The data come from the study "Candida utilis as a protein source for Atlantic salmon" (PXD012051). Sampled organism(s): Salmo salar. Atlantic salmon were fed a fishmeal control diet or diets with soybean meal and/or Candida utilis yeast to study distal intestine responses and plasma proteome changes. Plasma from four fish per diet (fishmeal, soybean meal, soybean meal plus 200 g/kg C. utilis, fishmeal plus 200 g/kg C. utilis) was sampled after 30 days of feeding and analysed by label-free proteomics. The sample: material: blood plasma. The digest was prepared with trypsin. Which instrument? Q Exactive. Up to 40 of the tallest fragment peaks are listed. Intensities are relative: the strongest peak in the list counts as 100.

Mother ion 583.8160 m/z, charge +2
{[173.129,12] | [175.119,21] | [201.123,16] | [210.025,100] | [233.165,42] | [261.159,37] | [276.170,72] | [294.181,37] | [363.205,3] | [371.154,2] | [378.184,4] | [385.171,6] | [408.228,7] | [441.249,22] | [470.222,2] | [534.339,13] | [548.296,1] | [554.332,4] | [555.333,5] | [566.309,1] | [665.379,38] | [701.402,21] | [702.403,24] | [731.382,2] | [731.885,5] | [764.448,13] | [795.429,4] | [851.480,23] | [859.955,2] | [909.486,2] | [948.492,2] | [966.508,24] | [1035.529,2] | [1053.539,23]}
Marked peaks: y1 (175.12); y4 (534.34); y5 (665.38); y6 (764.45); y7 (851.48); y8 (966.51); y9 (1053.54); b2 (201.12); y8-H2O (948.49); y9-H2O (1035.53); b4-H2O (385.17); a2 (173.13); internal VMF (378.18)
Top hit: LSDSVMFVLR, 99%
Elemental formula: C52H87N13O15S | Calculated mass: 1165.6165 Da | Share of listed intensity explained: 33% | Precursor neutral mass: 1165.617 Da | Order taken from the database: F7-L9